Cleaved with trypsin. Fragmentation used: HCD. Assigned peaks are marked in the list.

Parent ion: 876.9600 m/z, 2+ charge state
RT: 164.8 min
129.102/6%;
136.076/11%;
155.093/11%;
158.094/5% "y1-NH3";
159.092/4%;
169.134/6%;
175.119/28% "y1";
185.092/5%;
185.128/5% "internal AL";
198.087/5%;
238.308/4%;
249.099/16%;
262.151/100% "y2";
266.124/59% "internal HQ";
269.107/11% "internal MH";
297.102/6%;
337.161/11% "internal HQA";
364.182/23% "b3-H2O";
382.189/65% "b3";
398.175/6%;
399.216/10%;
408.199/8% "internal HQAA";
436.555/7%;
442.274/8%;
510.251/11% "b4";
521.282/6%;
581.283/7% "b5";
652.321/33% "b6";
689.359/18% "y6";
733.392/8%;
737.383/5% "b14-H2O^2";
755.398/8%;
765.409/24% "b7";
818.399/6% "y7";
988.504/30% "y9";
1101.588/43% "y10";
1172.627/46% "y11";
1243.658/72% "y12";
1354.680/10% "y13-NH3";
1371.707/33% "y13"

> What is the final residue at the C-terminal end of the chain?
Arginine (R)

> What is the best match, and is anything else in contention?
LMHQAALLGQ(+0.98)ALQDSR (confidence 0.95)